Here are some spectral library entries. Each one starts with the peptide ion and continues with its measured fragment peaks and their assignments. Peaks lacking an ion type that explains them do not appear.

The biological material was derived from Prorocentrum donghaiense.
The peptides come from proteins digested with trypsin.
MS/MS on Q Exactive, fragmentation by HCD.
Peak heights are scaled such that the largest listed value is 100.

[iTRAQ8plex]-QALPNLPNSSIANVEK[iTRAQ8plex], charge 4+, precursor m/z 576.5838
101.071(18) "Imm-Q"
102.055(10) "Imm-E"
299.134(16) "PNS internal"
305.209(37) "cleaved tag"
325.185(24) "LPN internal"
386.166(9) "PNSS internal"
433.266(71) "b1"
451.314(95) "y1"
476.310(18) "a2"
504.303(100) "b2"
562.346(21) "y2-H2O"
580.354(49) "y2"
589.390(13) "a3"
617.386(79) "b3"
793.461(13) "y4"
795.430(8) "y12++"
828.485(25) "b5"
864.498(12) "y5"
Est. probability: 99%

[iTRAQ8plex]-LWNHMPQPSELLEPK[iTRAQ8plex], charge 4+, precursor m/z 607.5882
101.071(9) "Imm-Q"
102.055(30) "Imm-E"
104.053(12) "Imm-M"
110.072(50) "Imm-H"
159.092(20) "Imm-W"
167.081(13) "PS-H2O internal"
185.092(12) "PS internal"
226.119(39) "PQ internal"
243.134(8) "EL internal"
274.687(61) "y2++"
296.124(16) "PSE-H2O internal"
305.209(23) "cleaved tag"
314.134(25) "PSE internal"
418.293(28) "b1"
427.218(12) "PSEL internal"
428.242(28) "b4++"
451.315(94) "y1"
493.760(20) "b5++"
539.246(10) "PQPSE internal"
542.288(7) "b6++"
548.369(100) "y2"
604.371(9) "b2"
659.403(9) "y3-H2O"
689.350(12) "b9-H2O++"
718.415(23) "b3"
753.877(14) "b10-H2O++"
754.375(14) "b10-NH3++"
762.881(22) "b10++"
819.425(8) "b11++"
855.475(31) "b4"
986.516(42) "b5"
1211.626(15) "b7"
Est. probability: 99%

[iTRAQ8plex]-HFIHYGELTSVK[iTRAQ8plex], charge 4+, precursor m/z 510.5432
110.072(44) "Imm-H"
136.076(24) "Imm-Y"
221.636(3) "b1++"
295.173(4) "b2++"
420.242(11) "b4++"
442.268(11) "b1"
451.315(100) "y1"
501.774(4) "b5++"
530.285(9) "b6++"
589.337(9) "b2"
594.807(24) "b7++"
637.417(4) "y3"
692.859(3) "b9-H2O++"
702.422(14) "b3"
839.481(5) "b4"
Est. probability: 99%

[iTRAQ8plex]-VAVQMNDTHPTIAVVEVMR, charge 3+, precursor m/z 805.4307
101.071(9) "Imm-Q"
102.055(2) "Imm-E"
104.053(6) "Imm-M"
110.071(100) "Imm-H"
112.087(2) "Imm-R-NH3"
158.092(3) "y1-NH3"
171.112(9) "AV internal"
175.118(22) "y1"
181.097(6) "PT-H2O internal"
199.108(6) "PT internal"
228.134(2) "VQ internal"
235.119(3) "HP internal"
239.114(7) "TH internal"
299.172(3) "AVQ internal"
305.209(14) "cleaved tag"
376.287(2) "a1"
383.227(3) "PTIA internal"
404.277(32) "b1"
475.318(18) "b2"
574.384(16) "b3"
633.337(6) "y5"
650.833(2) "b9++"
702.438(12) "b4"
732.405(3) "y6"
803.441(15) "y7"
833.485(2) "b5"
916.529(8) "y8"
1017.565(6) "y9"
1062.555(9) "b7"
1114.628(56) "y10"
1146.582(2) "b8-NH3"
1163.599(7) "b8"
Est. probability: 99%

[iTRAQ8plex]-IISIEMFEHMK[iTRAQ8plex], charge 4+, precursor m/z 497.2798
102.055(11) "Imm-E"
104.053(7) "Imm-M"
110.072(45) "Imm-H"
173.128(51) "IS-CO internal"
183.113(6) "IS-H2O internal"
201.124(20) "IS internal"
215.139(5) "IE-CO internal"
243.134(9) "IE internal"
249.099(9) "EH-H2O internal"
267.108(8) "EH internal"
277.117(5) "FE internal"
305.209(32) "cleaved tag"
330.165(12) "SIE internal"
360.212(24) "y3++"
390.300(16) "a1"
414.176(5) "FEH internal"
418.293(100) "b1"
451.314(47) "y1"
531.378(18) "b2"
563.788(10) "y6++"
582.356(33) "y2"
600.402(17) "b3-H2O"
618.407(14) "b3"
619.300(6) "y7-H2O++"
619.807(6) "y7-H2O++ iso1"
628.303(5) "y7++"
719.410(17) "y3"
848.457(7) "y4"
Est. probability: 99%

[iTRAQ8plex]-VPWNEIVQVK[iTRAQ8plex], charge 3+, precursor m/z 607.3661
101.071(5) "Imm-Q"
102.056(5) "Imm-E"
159.092(8) "Imm-W"
200.139(2) "VQ-CO internal"
226.082(5) "NE-H2O internal"
228.134(7) "VQ internal"
244.094(8) "NE internal"
256.144(7) "PW-CO internal"
284.139(11) "PW internal"
305.210(17) "cleaved tag"
376.283(9) "a1"
398.182(13) "PWN internal"
404.279(100) "b1"
451.315(41) "y1"
527.226(21) "PWNE internal"
550.384(18) "y2"
660.428(4) "y3-H2O"
661.412(11) "y3-NH3"
678.440(6) "y3"
687.412(6) "b3"
777.509(11) "y4"
801.452(6) "b4"
930.491(20) "b5"
Est. probability: 99%